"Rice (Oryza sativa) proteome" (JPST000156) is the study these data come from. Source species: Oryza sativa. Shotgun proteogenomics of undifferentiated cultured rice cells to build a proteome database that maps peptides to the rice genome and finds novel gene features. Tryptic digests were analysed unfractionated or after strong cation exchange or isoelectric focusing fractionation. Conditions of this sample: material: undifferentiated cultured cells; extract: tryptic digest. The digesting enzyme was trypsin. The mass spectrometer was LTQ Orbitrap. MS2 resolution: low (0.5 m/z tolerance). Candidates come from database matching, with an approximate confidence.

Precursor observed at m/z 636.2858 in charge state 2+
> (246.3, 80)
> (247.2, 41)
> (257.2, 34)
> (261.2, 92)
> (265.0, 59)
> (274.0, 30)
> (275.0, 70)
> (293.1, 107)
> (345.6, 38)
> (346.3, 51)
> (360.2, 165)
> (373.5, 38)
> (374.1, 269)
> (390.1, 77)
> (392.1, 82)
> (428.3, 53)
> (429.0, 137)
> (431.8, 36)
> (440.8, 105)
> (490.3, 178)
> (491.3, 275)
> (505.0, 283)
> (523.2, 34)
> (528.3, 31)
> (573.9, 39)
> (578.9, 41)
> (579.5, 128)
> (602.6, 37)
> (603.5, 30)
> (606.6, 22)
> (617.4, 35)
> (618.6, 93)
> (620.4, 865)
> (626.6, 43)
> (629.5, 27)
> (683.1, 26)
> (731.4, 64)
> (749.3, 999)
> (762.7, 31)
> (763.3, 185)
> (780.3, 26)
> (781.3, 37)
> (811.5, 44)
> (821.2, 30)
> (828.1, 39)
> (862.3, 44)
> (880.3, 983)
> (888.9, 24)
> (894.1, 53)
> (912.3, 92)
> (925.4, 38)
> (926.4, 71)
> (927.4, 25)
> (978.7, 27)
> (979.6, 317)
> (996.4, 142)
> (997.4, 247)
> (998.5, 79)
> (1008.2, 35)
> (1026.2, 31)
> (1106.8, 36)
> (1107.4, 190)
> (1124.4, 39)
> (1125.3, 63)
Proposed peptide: EYVMEEMNVK
Certainty: very high
Modifications: none
Formula: C54H86N12O19S2
Matched intensity: 67%
Neutral mass: 1270.557 Da
Order taken from the database: E1-Y2, V9-K10
Annotation:
- 246.3: y2
- 265.0: a2
- 275.0: b2-H2O
- 293.1: b2
- 360.2: y3
- 374.1: b3-H2O
- 392.1: b3
- 440.8: y7++
- 490.3: y8++
- 491.3: y4
- 523.2: b4
- 620.4: y5
- 731.4: y6-H2O
- 749.3: y6
- 763.3: b6-H2O
- 781.3: b6
- 880.3: y7
- 912.3: b7
- 979.6: y8
- 1107.4: b9-H2O